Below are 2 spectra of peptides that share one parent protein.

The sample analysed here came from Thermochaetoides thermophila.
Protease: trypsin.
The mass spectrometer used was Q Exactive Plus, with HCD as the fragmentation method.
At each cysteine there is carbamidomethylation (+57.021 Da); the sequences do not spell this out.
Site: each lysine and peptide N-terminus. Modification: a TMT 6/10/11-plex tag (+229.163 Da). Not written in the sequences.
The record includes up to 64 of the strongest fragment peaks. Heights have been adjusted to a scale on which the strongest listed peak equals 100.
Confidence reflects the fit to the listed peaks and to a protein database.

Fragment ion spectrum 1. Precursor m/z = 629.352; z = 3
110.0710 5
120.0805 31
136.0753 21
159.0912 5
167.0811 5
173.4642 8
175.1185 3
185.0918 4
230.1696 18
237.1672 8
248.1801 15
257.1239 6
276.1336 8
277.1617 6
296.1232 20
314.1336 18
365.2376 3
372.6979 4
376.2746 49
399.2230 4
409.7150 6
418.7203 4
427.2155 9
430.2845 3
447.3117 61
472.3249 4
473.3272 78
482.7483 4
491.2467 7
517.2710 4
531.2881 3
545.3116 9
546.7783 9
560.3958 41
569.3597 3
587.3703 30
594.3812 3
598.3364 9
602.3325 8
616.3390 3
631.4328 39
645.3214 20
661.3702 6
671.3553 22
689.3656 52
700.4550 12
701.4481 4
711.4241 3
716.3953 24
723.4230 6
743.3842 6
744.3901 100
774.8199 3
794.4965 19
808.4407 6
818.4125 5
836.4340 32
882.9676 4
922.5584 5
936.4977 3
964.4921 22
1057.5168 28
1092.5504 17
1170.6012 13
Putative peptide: TVDGSFQQYAIAK, probability 99%
Marked peaks:
120.08,imm(F)
136.08,imm(Y)
230.17,whole tag
257.12,int(QQ)
276.13,int(FQ)
376.27,y1
430.28,b2
447.31,y2
545.31,b3
560.40,y3
602.33,b4
631.43,y4
661.37,a5
671.36,b5-H2O
689.37,b5
794.50,y5
808.44,a6
836.43,b6
922.56,y6
936.50,a7
964.49,b7
1092.55,b8

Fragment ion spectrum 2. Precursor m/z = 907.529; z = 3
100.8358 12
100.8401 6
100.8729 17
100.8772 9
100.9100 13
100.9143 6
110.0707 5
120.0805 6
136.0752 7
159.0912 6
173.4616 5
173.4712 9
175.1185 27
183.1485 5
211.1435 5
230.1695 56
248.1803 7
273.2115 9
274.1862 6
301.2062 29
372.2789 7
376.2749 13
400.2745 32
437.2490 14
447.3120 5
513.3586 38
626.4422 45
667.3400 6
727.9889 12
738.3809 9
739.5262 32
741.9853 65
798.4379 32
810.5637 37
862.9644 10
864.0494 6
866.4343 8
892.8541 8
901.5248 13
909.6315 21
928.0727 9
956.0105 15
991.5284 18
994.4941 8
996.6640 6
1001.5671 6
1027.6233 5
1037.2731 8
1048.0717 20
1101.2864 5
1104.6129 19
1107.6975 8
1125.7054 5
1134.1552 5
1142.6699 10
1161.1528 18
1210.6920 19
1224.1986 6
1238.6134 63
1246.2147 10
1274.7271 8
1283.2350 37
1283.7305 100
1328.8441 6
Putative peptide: AVLLLAVSEKPFQQATEYVR, probability 99%
Marked peaks:
120.08,imm(F)
136.08,imm(Y)
175.12,y1
230.17,whole tag
273.21,a1
274.19,y2
301.21,b1
372.28,a2
400.27,b2
437.25,y3
513.36,b3
626.44,b4
667.34,y5
738.38,y6
739.53,b5
741.99,b10 2+
798.44,y11 2+
810.56,b6
862.96,y12 2+
864.05,b12 2+
866.43,y7
901.52,p-H2O 3+
909.63,b7
928.07,b13 2+
956.01,y14 2+
991.53,y15 2+
994.49,y8
996.66,b8
1027.62,b15 2+
1048.07,y16 2+
1104.61,y17 2+
1107.70,b9-H2O
1125.71,b9
1134.16,b17-NH3 2+
1142.67,b17 2+
1161.15,y18 2+
1210.69,y19 2+
1224.20,b18 2+
1238.61,y10

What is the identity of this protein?
alcohol dehydrogenase (CTHT_0004620, G0RXX4, Chaetomium thermophilum).

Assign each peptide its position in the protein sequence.
TVDGSFQQYAIAK (124-136), AVLLLAVSEKPFQQATEYVR (247-266).

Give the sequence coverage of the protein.
The peptides include 33 of the 353 residues of the protein (9%).